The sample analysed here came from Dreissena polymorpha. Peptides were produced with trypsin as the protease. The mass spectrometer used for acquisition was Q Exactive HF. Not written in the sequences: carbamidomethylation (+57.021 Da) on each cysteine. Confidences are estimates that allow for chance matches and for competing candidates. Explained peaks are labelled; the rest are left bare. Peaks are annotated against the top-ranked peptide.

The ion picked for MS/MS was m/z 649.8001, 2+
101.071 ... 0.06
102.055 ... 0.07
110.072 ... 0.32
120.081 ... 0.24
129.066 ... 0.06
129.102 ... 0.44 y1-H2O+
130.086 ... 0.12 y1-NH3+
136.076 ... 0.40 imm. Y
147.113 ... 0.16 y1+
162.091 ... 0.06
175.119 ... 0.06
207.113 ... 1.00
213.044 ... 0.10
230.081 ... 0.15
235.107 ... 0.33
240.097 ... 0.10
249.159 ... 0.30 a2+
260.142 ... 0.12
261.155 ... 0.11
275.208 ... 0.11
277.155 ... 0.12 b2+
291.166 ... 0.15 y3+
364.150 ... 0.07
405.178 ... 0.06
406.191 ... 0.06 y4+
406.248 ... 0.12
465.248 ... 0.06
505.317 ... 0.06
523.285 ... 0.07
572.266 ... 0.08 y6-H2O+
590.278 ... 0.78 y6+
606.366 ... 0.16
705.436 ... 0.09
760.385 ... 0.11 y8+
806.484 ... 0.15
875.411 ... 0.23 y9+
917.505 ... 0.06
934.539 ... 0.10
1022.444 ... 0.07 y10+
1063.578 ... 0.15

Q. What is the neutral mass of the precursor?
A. 1297.586 Da, obtained as 2 × (m/z − 1.00728).

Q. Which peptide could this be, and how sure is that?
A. IYM(+15.99)N(+0.98)GIPSDSGK
Confidence: very high, 99%

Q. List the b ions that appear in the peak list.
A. b2.

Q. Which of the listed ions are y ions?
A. y1, y3, y4, y6, y8, y9 and y10.